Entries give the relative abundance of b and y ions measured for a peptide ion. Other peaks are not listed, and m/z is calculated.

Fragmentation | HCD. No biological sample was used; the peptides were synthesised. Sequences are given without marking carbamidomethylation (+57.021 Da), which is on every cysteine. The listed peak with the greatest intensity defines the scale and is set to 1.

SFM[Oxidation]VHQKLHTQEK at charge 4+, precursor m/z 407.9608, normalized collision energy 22
mz:147.113 | abundance:0.03 | annotation:y1
mz:235.108 | abundance:0.08 | annotation:b2
mz:253.134 | abundance:0.01 | annotation:y4^2+
mz:321.664 | abundance:0.01 | annotation:y5^2+
mz:383.544 | abundance:0.05 | annotation:y9^3+
mz:404.214 | abundance:0.04 | annotation:y3
mz:416.567 | abundance:0.11 | annotation:y10^3+
mz:442.253 | abundance:0.01 | annotation:y7^2+
mz:465.578 | abundance:1.00 | annotation:y11^3+
mz:494.910 | abundance:0.01 | annotation:b12^3+
mz:505.262 | abundance:0.04 | annotation:y4
mz:506.283 | abundance:0.03 | annotation:y8^2+
mz:514.601 | abundance:0.60 | annotation:y12^3+
mz:562.787 | abundance:0.01 | annotation:b9^2+
mz:574.812 | abundance:0.07 | annotation:y9^2+
mz:624.346 | abundance:0.04 | annotation:y10^2+
mz:642.321 | abundance:0.02 | annotation:y5

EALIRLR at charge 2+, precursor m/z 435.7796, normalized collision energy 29
mz:175.119 | abundance:0.61 | annotation:y1
mz:201.087 | abundance:0.34 | annotation:b2
mz:279.198 | abundance:0.05 | annotation:y4^2+
mz:288.203 | abundance:0.23 | annotation:y2
mz:314.171 | abundance:0.12 | annotation:b3
mz:335.740 | abundance:0.18 | annotation:y5^2+
mz:371.258 | abundance:1.00 | annotation:y6^2+
mz:444.304 | abundance:0.07 | annotation:y3
mz:557.388 | abundance:0.12 | annotation:y4
mz:583.356 | abundance:0.27 | annotation:b5
mz:670.472 | abundance:0.11 | annotation:y5
mz:696.440 | abundance:0.16 | annotation:b6

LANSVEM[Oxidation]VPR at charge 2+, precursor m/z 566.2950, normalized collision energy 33
mz:175.119 | abundance:0.81 | annotation:y1
mz:185.128 | abundance:0.44 | annotation:b2
mz:272.172 | abundance:0.50 | annotation:y2
mz:299.171 | abundance:0.16 | annotation:b3
mz:371.240 | abundance:0.16 | annotation:y3
mz:518.276 | abundance:0.31 | annotation:y4
mz:647.318 | abundance:1.00 | annotation:y5
mz:746.387 | abundance:0.44 | annotation:y6
mz:833.419 | abundance:0.50 | annotation:y7
mz:947.461 | abundance:0.56 | annotation:y8
mz:1018.499 | abundance:0.28 | annotation:y9

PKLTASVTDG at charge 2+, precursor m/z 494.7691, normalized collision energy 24
mz:191.066 | abundance:0.62 | annotation:y2
mz:226.155 | abundance:0.11 | annotation:b2
mz:292.114 | abundance:0.52 | annotation:y3
mz:339.239 | abundance:0.05 | annotation:b3
mz:349.216 | abundance:0.09 | annotation:b7^2+
mz:391.182 | abundance:0.05 | annotation:y4
mz:399.740 | abundance:0.21 | annotation:b8^2+
mz:440.287 | abundance:0.08 | annotation:b4
mz:457.253 | abundance:1.00 | annotation:b9^2+
mz:478.214 | abundance:0.05 | annotation:y5
mz:511.324 | abundance:0.10 | annotation:b5
mz:549.251 | abundance:0.03 | annotation:y6
mz:598.356 | abundance:0.08 | annotation:b6
mz:650.299 | abundance:0.01 | annotation:y7
mz:697.424 | abundance:0.27 | annotation:b7
mz:763.383 | abundance:0.02 | annotation:y8
mz:798.472 | abundance:0.21 | annotation:b8
mz:891.478 | abundance:0.01 | annotation:y9

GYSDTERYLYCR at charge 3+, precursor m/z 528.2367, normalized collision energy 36
mz:175.119 | abundance:0.10 | annotation:y1
mz:221.092 | abundance:0.08 | annotation:b2
mz:335.150 | abundance:0.05 | annotation:y2
mz:465.734 | abundance:0.08 | annotation:y6^2+
mz:498.213 | abundance:0.12 | annotation:y3
mz:530.256 | abundance:0.03 | annotation:y7^2+
mz:580.779 | abundance:0.49 | annotation:y8^2+
mz:611.297 | abundance:0.08 | annotation:y4
mz:638.293 | abundance:0.15 | annotation:y9^2+
mz:681.809 | abundance:1.00 | annotation:y10^2+
mz:774.360 | abundance:0.13 | annotation:y5

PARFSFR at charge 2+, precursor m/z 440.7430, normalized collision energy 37
mz:169.097 | abundance:0.18 | annotation:b2
mz:175.119 | abundance:1.00 | annotation:y1
mz:280.153 | abundance:0.03 | annotation:b5^2+
mz:322.187 | abundance:0.12 | annotation:y2
mz:325.198 | abundance:0.20 | annotation:b3
mz:356.698 | abundance:0.10 | annotation:y5^2+
mz:392.217 | abundance:0.11 | annotation:y6^2+
mz:409.219 | abundance:0.21 | annotation:y3
mz:472.267 | abundance:0.03 | annotation:b4
mz:556.288 | abundance:0.52 | annotation:y4
mz:559.299 | abundance:0.21 | annotation:b5
mz:706.367 | abundance:0.12 | annotation:b6

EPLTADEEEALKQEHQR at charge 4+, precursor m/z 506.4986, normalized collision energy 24
mz:175.119 | abundance:0.02 | annotation:y1
mz:227.103 | abundance:0.02 | annotation:b2
mz:380.204 | abundance:0.02 | annotation:y9^3+
mz:413.220 | abundance:0.03 | annotation:y6^2+
mz:423.218 | abundance:0.13 | annotation:y10^3+
mz:440.236 | abundance:0.02 | annotation:y3
mz:466.232 | abundance:0.06 | annotation:y11^3+
mz:469.762 | abundance:0.07 | annotation:y7^2+
mz:504.574 | abundance:0.48 | annotation:y12^3+
mz:528.253 | abundance:1.00 | annotation:y13^3+
mz:561.936 | abundance:0.82 | annotation:y14^3+
mz:569.802 | abundance:0.17 | annotation:y9^2+
mz:599.631 | abundance:0.24 | annotation:y15^3+
mz:634.323 | abundance:0.21 | annotation:y10^2+
mz:697.338 | abundance:0.02 | annotation:y5
mz:698.844 | abundance:0.19 | annotation:y11^2+
mz:756.358 | abundance:0.53 | annotation:y12^2+
mz:791.876 | abundance:0.38 | annotation:y13^2+
mz:792.375 | abundance:0.24 | annotation:b14^2+
mz:842.400 | abundance:0.12 | annotation:y14^2+

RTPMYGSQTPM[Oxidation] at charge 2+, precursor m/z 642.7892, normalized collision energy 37
mz:166.053 | abundance:0.23 | annotation:y1
mz:258.156 | abundance:0.04 | annotation:b2
mz:263.106 | abundance:1.00 | annotation:y2
mz:364.154 | abundance:0.05 | annotation:y3
mz:486.249 | abundance:0.08 | annotation:b4
mz:649.313 | abundance:0.05 | annotation:b5
mz:706.334 | abundance:0.06 | annotation:b6
mz:793.366 | abundance:0.06 | annotation:b7
mz:921.425 | abundance:0.09 | annotation:b8
mz:1022.472 | abundance:0.08 | annotation:b9

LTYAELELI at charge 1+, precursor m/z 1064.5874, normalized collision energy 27
mz:215.139 | abundance:0.10 | annotation:b2
mz:245.186 | abundance:0.05 | annotation:y2
mz:378.202 | abundance:0.13 | annotation:b3
mz:449.239 | abundance:0.32 | annotation:b4
mz:578.282 | abundance:0.75 | annotation:b5
mz:691.366 | abundance:0.53 | annotation:b6
mz:820.409 | abundance:1.00 | annotation:b7
mz:933.493 | abundance:0.30 | annotation:b8

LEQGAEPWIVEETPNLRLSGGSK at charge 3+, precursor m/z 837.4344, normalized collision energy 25
mz:147.113 | abundance:0.02 | annotation:y1
mz:243.134 | abundance:0.26 | annotation:b2
mz:371.193 | abundance:0.16 | annotation:b3
mz:428.214 | abundance:0.05 | annotation:b4
mz:499.251 | abundance:0.07 | annotation:b5
mz:565.320 | abundance:0.04 | annotation:y11^2+
mz:628.294 | abundance:0.16 | annotation:b6
mz:694.362 | abundance:0.09 | annotation:y13^2+
mz:743.897 | abundance:0.13 | annotation:y14^2+
mz:800.439 | abundance:0.07 | annotation:y15^2+
mz:893.478 | abundance:0.02 | annotation:y16^2+
mz:942.005 | abundance:1.00 | annotation:y17^2+
mz:1006.526 | abundance:0.30 | annotation:y18^2+
mz:1028.585 | abundance:0.04 | annotation:y10
mz:1042.045 | abundance:0.18 | annotation:y19^2+
mz:1070.555 | abundance:0.62 | annotation:y20^2+
mz:1129.632 | abundance:0.01 | annotation:y11
mz:1134.585 | abundance:0.39 | annotation:y21^2+
mz:1199.106 | abundance:0.02 | annotation:y22^2+
mz:1387.718 | abundance:0.02 | annotation:y13